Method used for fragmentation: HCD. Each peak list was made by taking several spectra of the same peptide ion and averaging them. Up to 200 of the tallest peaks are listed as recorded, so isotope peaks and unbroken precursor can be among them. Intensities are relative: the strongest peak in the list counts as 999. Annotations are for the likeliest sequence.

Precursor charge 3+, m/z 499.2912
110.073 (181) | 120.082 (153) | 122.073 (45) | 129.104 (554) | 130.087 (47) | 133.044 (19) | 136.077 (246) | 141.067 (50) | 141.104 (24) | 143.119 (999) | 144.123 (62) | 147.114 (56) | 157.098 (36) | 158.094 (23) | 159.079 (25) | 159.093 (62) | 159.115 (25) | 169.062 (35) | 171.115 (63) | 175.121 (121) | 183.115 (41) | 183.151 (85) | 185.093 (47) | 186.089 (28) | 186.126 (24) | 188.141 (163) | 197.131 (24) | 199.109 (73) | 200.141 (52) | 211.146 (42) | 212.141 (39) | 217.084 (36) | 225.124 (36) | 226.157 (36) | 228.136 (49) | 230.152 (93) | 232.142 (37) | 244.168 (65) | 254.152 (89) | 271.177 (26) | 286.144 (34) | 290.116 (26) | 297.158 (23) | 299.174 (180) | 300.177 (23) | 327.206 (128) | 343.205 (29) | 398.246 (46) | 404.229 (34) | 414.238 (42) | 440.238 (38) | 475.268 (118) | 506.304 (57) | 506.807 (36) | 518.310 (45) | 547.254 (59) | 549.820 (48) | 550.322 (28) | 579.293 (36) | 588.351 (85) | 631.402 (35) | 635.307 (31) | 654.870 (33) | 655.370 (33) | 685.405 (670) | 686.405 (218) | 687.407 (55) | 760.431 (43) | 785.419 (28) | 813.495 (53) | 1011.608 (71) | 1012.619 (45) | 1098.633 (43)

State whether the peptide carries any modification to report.
Modified: yes (carbamidomethylation on the N-terminus).

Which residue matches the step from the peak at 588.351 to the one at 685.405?
Observed difference: 97.054. Matching residue: proline (P). Residue mass: 97.053.

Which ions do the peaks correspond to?
m/z 175.12: y1
m/z 404.23: y3
m/z 475.27: y4
m/z 588.35: y5
m/z 685.41: y6
m/z 343.21: y6++
m/z 813.50: y7
m/z 1011.61: y9
m/z 506.30: y9++
m/z 1098.63: y10
m/z 549.82: y10++
m/z 171.12: b1
m/z 299.17: b2
m/z 398.25: b3
m/z 158.09: y1-NH3
m/z 654.87: y12-NH3++
m/z 143.12: a1
m/z 271.18: a2
m/z 157.10: SP-CO internal
m/z 183.15: PL-CO internal
m/z 185.09: SP internal
m/z 199.11: PT internal
m/z 200.14: QV-CO internal
m/z 211.15: PL internal
m/z 212.14: TK-H2O internal
m/z 226.16: KP internal
m/z 228.14: QV internal
m/z 230.15: TK internal
m/z 286.14: SPT internal
m/z 327.21: PTK internal
m/z 414.24: SPTK internal
m/z 144.12: a1 isotope
m/z 300.18: b2 isotope
m/z 506.81: y9++ isotope
m/z 550.32: y10++ isotope
m/z 655.37: y12-NH3++ isotope
m/z 686.41: y6 isotope
m/z 687.41: y6 2nd isotope
m/z 1012.62: y9 isotope

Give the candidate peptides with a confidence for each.
(+57.02)-IQVSPTKPLATQR
ID confidence: 99%

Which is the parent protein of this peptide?
NADP-dependent malic enzyme (maeB, P76558), residues 21 to 33.